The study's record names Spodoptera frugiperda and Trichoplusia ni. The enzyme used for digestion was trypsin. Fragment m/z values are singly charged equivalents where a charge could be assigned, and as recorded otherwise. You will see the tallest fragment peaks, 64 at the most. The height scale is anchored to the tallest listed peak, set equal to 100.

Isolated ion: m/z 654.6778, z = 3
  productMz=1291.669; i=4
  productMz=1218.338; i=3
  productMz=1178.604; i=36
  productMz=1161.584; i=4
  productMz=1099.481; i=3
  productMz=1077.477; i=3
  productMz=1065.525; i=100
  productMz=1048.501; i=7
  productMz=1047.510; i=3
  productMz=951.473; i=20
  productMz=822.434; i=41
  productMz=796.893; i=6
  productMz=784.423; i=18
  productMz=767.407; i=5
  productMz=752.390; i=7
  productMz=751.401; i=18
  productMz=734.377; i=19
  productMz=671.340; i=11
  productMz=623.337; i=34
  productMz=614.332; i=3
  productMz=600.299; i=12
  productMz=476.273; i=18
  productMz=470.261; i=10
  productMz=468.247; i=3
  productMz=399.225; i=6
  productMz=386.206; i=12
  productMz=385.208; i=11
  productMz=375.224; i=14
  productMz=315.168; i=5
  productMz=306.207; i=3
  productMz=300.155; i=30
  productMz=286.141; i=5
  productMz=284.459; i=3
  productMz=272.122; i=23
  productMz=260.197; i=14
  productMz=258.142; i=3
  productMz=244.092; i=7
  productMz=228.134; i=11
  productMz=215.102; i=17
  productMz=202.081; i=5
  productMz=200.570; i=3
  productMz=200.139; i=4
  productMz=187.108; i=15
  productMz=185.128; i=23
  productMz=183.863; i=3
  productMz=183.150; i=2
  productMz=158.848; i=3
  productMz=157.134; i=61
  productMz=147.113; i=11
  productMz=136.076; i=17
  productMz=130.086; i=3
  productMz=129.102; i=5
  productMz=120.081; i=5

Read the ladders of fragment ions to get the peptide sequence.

Charge 3+ and m/z 654.6778 put the neutral mass of the precursor at 1961.012 Da.

We read the y series from the C-terminus, starting from water plus a proton (19.018):
y1 147.113: +128.095 = K
y2 260.197: +113.084 = L/I
y3 375.224: +115.027 = D
y4 476.273: +101.049 = T
y5 623.337: +147.064 = F
y6 751.401: +128.064 = Q
y7 822.434: +71.033 = A
y8 951.473: +129.039 = E
y9 1065.525: +114.052 = N
y10 1178.604: +113.079 = L/I
The whole peptide (MH+) lies 783.41 above the last y ion, matching an unassigned stretch

b series read N-terminus first; origin at a proton (1.007):
b2 185.128: +184.121 = possibly A + L/I (order not shown)
b3 300.155: +115.027 = D
b4 399.225: +99.070 = V
b5 470.261: +71.036 = A
b7 671.340: +201.079 = possibly N + S (order not shown)
b8 784.423: +113.083 = L/I

What the steps support is [gap 184.121]DVA[gap 201.079]LLNEAQFTDLK; they leave the rest open. I and L are not distinguished.

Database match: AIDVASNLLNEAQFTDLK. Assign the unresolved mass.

Gap 184.121 -> AI (184.121)
Gap 201.079 -> SN (201.075)
The whole peptide comes to 1961.011 Da, against 1961.012 measured.

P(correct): 0.99
Explained peaks: 120.081 -> imm(F) | 129.102 -> y1-H2O | 130.086 -> y1-NH3 | 147.113 -> y1 | 157.134 -> a2 | 185.128 -> b2 | 187.108 -> int. DV-CO | 200.139 -> int. NL-CO | 202.081 -> int. SN | 215.102 -> int. DV | 228.134 -> int. NL | 244.092 -> int. NE | 260.197 -> y2 | 286.141 -> int. DVA | 300.155 -> b3 | 315.168 -> int. SNL | 375.224 -> y3 | 386.206 -> int. ASNL | 399.225 -> b4 | 470.261 -> b5 | 476.273 -> y4 | 623.337 -> y5 | 671.340 -> b7 | 734.377 -> y6-NH3 | 751.401 -> y6 | 784.423 -> b8 | 822.434 -> y7 | 951.473 -> y8 | 1047.510 -> y9-H2O | 1048.501 -> y9-NH3 | 1065.525 -> y9 | 1161.584 -> y10-NH3 | 1178.604 -> y10